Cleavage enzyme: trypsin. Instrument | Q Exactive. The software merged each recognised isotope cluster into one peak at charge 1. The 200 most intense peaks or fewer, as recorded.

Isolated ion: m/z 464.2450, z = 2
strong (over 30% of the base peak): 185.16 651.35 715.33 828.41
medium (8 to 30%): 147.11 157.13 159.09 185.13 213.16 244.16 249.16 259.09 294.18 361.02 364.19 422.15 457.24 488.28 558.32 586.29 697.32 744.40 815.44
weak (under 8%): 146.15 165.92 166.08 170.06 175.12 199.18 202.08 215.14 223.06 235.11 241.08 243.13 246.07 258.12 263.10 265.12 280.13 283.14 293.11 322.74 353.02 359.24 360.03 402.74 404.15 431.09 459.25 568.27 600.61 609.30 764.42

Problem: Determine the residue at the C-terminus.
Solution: Lysine (K).

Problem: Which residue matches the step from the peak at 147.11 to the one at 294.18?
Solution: The interval measures 147.07 and matches phenylalanine (F), residue mass 147.07.

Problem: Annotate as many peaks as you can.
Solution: 147.11 -> y1, 185.16 -> a2, 213.16 -> b2, 215.14 -> IE-CO internal, 241.08 -> EE-H2O internal, 243.13 -> IE internal, 259.09 -> EE internal, 265.12 -> EY-CO internal, 293.11 -> EY internal, 294.18 -> y2, 404.15 -> EEY-H2O internal, 422.15 -> EEY internal, 457.24 -> y3, 568.27 -> y4-H2O, 586.29 -> y4, 697.32 -> y5-H2O, 715.33 -> y5, 828.41 -> y6

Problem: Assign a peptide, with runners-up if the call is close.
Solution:
  VIEEYFK: fairly high, 95%

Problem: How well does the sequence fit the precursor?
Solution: Calc. m/z 464.2447, error +0.6 ppm.

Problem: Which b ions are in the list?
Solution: b2.

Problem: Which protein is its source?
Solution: Small ribosomal subunit protein eS12 (RPS12, P25398), residues 123 to 129; the same sequence is also encoded elsewhere (other genes: 1).